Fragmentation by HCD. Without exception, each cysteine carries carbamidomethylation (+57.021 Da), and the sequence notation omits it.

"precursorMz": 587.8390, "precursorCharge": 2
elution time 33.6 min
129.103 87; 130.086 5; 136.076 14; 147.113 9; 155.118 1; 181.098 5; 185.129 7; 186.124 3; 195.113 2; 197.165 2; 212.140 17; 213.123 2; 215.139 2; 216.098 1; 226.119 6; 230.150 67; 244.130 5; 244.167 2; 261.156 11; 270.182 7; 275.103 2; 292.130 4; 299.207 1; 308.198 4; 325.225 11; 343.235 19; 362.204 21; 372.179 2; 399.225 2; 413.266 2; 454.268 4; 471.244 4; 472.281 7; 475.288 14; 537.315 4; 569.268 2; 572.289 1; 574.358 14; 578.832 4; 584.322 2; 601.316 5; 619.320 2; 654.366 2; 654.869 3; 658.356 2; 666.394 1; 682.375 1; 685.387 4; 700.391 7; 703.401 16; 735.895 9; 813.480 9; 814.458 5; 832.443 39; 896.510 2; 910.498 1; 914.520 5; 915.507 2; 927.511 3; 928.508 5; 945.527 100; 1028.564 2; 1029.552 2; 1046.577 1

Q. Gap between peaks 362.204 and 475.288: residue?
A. Gap: 113.084 | Match: leucine or isoleucine (L/I) | Residue mass: 113.084

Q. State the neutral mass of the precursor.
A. Neutral mass = 2 × (m/z − 1.00728) = 1173.663 Da.

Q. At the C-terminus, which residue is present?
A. It is lysine (K).

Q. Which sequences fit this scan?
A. TKLEEVLTNK - confident, 99%

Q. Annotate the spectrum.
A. 147.113 = y1 | 261.156 = y2 | 362.204 = y3 | 475.288 = y4 | 574.358 = y5 | 703.401 = y6 | 832.443 = y7 | 945.527 = y8 | 537.315 = y9++ | 230.150 = b2 | 343.235 = b3 | 472.281 = b4 | 601.316 = b5 | 700.391 = b6 | 813.480 = b7 | 914.520 = b8 | 1028.564 = b9 | 129.103 = y1-H2O | 130.086 = y1-NH3 | 244.130 = y2-NH3 | 685.387 = y6-H2O | 927.511 = y8-H2O | 928.508 = y8-NH3 | 212.140 = b2-H2O | 213.123 = b2-NH3 | 325.225 = b3-H2O | 454.268 = b4-H2O | 682.375 = b6-H2O | 896.510 = b8-H2O | 578.832 = precursor-H2O++ | 215.139 = int LT | 216.098 = int TN | 372.179 = int LEE | 471.244 = int LEEV

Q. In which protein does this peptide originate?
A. Glutathione S-transferase omega-1 (GSTO1, P78417), residues 151 to 160.

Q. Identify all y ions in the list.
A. y1, y2, y3, y4, y5, y6, y7, y8 and y9.

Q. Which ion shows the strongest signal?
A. Ion y8 is the peak at m/z 945.527: the last 8 residues (LEEVLTNK), charge 1+.

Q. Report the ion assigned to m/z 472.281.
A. At m/z 472.281 the ion is b4, which denotes the first 4 residues (TKLE), charge 1+.